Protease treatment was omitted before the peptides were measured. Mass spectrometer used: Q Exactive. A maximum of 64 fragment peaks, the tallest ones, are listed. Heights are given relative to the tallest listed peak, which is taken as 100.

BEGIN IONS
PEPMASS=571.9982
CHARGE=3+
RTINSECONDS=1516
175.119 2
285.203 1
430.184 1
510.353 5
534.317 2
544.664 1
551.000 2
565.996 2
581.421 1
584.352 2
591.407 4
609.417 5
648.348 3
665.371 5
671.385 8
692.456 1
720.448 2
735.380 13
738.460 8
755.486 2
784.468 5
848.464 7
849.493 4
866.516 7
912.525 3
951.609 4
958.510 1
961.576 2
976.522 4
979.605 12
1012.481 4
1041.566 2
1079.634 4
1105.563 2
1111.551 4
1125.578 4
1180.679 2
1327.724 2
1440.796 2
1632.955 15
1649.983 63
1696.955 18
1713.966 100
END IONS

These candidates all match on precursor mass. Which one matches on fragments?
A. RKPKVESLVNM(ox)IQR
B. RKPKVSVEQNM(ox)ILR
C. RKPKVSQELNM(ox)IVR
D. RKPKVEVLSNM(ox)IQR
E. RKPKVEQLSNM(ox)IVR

Choice E (RKPKVEQLSNM(ox)IVR).

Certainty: near certain, 99%
Identified fragments:
175.12	y1
285.20	b2
510.35	b4
566.00	parent-H2O(3+)
581.42	a5
584.35	y5-CH4SO
591.41	b5-H2O
609.42	b5
648.35	y5
671.39	y6-CH4SO
720.45	b6-H2O
735.38	y6
738.46	b6
784.47	y7-CH4SO
848.46	y7
849.49	b7-NH3
866.52	b7
912.53	y8-CH4SO
951.61	a8
958.51	y8-H2O
976.52	y8
979.61	b8
1041.57	y9-CH4SO
1105.56	y9
1180.68	b10
1327.72	b11
1440.80	b12
1713.97	parent